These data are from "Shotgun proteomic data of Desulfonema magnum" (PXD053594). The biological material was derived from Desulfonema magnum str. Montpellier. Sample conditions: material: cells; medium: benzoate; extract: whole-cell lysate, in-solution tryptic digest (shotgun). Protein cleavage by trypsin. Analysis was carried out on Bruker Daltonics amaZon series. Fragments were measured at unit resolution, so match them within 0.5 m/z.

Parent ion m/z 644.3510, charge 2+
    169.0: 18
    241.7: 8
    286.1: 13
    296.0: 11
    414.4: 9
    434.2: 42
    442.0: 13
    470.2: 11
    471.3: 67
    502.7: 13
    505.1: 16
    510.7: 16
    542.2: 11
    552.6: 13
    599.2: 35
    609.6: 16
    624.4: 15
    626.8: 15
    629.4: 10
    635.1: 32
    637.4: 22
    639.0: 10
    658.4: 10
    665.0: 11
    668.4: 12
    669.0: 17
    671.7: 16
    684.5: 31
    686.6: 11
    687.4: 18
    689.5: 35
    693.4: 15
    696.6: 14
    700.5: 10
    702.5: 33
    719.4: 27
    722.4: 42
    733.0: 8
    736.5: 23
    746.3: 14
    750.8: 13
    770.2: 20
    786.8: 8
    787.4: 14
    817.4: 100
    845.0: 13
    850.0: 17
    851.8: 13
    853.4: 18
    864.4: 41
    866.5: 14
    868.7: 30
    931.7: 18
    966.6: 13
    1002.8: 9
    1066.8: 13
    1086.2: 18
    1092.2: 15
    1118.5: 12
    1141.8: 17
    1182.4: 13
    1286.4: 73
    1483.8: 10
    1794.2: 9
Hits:
#1 VADAIEFAGPGLK	99%
Share of listed intensity explained: 29%; Protein: Carbon monoxide dehydrogenase (cooS, A0A975GQA3); Taxon: Desulfonema magnum; Measured neutral mass: 1286.687 Da; Order not shown by the fragments: V1-D3, P10-L12
Annotated peaks: 414.4 y4 | 471.3 y5 | 542.2 y6 | 689.5 y7 | 931.7 y9 | 1002.8 y10 | 286.1 b3 | 470.2 b5 | 599.2 b6 | 746.3 b7 | 817.4 b8 | 1141.8 b12 | 635.1 prec-H2O++